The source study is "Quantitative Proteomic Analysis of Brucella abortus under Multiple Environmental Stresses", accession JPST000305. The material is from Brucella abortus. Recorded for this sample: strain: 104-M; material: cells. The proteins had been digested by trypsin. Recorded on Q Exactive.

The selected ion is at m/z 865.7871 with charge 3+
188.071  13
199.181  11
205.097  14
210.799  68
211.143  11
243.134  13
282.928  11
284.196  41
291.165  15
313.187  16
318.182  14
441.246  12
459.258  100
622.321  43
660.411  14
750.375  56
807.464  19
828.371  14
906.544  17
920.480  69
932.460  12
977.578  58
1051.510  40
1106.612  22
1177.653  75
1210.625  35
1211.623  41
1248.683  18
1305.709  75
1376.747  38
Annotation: b2 at 243.134 | y3 at 291.165 | y5-18 at 441.246 | y5 at 459.258 | y6 at 622.321 | y8 at 750.375 | y10 at 920.480 | b8 at 932.460 | y11 at 1051.510
Proposed sequence: ELVEISNFPITSTLMGLGAYPASGK
Probability correct: 90%
Modified residues: none; Molecular formula: C117H187N27O37S; Theoretical neutral mass: 2594.3302 Da; Share of listed intensity explained: 37%; Backbone bonds with an ion: 8 of 24; From protein: Acetolactate synthase (ilvB, Q57CB8); Position in protein: 248-272; Taxon: Brucella abortus; Order taken from the database: E1-L2, V3-F8, P9-L14, G16-L17, G18-A19, P21-A22, S23-K25